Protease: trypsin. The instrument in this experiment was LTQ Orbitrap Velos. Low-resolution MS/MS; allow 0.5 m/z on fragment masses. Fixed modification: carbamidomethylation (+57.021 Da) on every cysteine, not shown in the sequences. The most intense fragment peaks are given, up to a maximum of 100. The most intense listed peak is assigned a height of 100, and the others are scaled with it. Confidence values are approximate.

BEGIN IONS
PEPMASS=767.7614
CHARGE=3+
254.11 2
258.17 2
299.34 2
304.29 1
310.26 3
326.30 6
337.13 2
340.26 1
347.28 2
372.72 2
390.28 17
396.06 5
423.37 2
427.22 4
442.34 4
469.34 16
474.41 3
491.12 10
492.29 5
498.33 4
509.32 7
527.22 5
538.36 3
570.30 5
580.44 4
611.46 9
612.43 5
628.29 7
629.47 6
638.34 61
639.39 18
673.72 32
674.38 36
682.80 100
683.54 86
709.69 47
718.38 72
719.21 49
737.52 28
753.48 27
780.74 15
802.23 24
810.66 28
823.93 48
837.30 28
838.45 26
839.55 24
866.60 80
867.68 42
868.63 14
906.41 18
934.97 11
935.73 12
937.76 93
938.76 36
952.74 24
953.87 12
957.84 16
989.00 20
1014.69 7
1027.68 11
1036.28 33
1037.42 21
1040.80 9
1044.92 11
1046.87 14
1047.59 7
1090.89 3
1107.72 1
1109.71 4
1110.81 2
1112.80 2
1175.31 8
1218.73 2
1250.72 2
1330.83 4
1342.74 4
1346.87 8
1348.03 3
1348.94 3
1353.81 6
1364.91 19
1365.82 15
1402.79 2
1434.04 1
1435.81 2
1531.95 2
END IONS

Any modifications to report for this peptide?
Modifications to report: none.

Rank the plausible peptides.
LVIADVAALAPGTGTLTVFTNEK (very strong)

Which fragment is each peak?
326.30 b3
390.28 y3
469.34 b10 2+
474.41 y4-NH3
491.12 y4
611.46 b6
638.34 y5
639.39 y5 iso1
682.80 y13 2+
709.69 y14-H2O 2+
718.38 y14 2+
737.52 y6
753.48 b8
810.66 y16 2+
823.93 b18-H2O 2+
837.30 y17-H2O 2+
866.60 b9
867.68 b9 iso1
906.41 b19 2+
937.76 b10
938.76 b10 iso1
989.00 y20 2+
1036.28 y21-H2O 2+
1044.92 y21 2+
1109.71 y10
1110.81 y10 iso1
1250.72 y12-NH3
1346.87 y13-H2O
1348.03 y13-H2O iso1
1364.91 y13
1365.82 y13 iso1
1435.81 y14
1531.95 y15-NH3

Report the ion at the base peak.
Identity of m/z 682.80: y13 2+ - the last 13 residues (PGTGTLTVFTNEK), charge 2+.

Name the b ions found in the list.
b3, b6, b8, b9, b10 and b19.